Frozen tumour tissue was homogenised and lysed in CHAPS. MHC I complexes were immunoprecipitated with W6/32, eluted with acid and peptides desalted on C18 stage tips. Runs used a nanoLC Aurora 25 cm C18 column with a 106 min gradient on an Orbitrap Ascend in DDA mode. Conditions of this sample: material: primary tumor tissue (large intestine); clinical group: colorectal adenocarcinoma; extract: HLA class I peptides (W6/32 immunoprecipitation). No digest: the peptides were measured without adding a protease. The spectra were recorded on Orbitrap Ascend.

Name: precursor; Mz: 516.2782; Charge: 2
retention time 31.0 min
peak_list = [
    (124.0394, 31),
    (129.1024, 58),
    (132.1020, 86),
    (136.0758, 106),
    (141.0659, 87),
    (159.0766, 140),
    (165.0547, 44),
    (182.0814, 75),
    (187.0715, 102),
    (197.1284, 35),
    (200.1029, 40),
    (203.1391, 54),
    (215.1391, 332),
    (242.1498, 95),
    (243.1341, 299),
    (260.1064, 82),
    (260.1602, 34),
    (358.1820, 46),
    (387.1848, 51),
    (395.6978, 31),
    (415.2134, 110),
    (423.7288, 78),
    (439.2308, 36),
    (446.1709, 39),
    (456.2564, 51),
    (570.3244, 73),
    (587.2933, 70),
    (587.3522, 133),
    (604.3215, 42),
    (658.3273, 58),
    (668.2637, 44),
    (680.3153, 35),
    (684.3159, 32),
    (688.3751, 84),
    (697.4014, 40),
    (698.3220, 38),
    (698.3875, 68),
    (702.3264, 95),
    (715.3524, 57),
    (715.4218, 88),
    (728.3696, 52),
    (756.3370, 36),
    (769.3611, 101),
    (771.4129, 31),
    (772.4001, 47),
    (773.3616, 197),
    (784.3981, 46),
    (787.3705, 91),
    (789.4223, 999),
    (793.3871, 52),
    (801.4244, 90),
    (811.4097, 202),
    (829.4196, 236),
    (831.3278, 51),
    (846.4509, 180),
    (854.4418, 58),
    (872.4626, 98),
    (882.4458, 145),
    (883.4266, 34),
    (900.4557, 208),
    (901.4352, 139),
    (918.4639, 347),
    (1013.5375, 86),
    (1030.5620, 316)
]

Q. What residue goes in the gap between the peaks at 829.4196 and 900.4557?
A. The two peaks differ by 71.0361; this matches alanine (A), residue mass 71.0371.

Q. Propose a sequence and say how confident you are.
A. IETNRNTAL 99%

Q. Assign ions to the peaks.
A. 132.1020 y1, 203.1391 y2, 688.3751 y6, 789.4223 y7, 918.4639 y8, 243.1341 b2, 728.3696 b6, 829.4196 b7, 415.2134 b7^2, 900.4557 b8, 771.4129 y7-H2O, 772.4001 y7-NH3, 901.4352 y8-NH3, 811.4097 b7-H2O, 882.4458 b8-H2O, 883.4266 b8-NH3, 215.1391 a2, 801.4244 a7, 872.4626 a8
Likely also present: GEMQKQAQL (2+, m/z 516.76): 187.0715 b2, 260.1602 y2, 446.1709 b4, 587.3522 y5, 702.3264 b6, 773.3616 b7, 846.4509 y7